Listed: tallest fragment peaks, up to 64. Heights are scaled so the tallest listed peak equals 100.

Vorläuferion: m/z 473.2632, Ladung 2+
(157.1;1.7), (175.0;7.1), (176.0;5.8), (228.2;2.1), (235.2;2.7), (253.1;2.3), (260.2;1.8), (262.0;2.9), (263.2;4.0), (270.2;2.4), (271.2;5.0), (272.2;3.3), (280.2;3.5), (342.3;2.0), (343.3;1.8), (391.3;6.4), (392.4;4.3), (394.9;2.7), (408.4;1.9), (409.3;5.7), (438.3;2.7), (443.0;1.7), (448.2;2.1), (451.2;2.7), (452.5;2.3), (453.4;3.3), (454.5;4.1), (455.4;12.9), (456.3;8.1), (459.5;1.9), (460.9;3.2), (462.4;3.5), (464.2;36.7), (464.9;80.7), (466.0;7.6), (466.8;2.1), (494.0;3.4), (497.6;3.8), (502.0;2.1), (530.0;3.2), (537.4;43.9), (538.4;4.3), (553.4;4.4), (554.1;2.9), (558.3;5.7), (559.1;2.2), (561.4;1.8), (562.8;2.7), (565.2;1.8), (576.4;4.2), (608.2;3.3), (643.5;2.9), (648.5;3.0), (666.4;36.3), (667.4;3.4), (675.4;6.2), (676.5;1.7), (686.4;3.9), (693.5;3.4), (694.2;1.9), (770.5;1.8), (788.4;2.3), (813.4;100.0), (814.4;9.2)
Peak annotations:
ion	m/z
y2	280.2
y7	813.4
b6	666.4
y2-17	263.2
b2-18	228.2
b6+i	667.4
y7+i	814.4
Potential peptides:
  K[+4.0251]LMSSDEK[+4.0251] - unlikely, 35%
  VGIVKGEEN selected as M+1 - unlikely, 10%
  anything else - possible, 55%
Measured neutral mass: 944.512 Da

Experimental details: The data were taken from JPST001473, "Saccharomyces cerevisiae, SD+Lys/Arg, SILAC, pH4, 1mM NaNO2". organism=Saccharomyces cerevisiae. Light (control) and heavy Arg/Lys (nitrite-treated) whole-cell protein mixed equally, non-reducing SDS-PAGE, gel slices reduced, alkylated, trypsin-digested; nano-LC C18 gradient on LTQ-Orbitrap XL, top-3 CID MS/MS. Sample details: material: whole cells; medium: SD medium pH 4.0 with arginine and lysine; time: 1 h; extract: SDS-PAGE gel slice, trypsin digest; silac mix: light untreated control and heavy 1 mM NaNO2. Digestion was done with trypsin. Fragmented using CID. Fragment masses are of low resolution, good to about 0.5 m/z.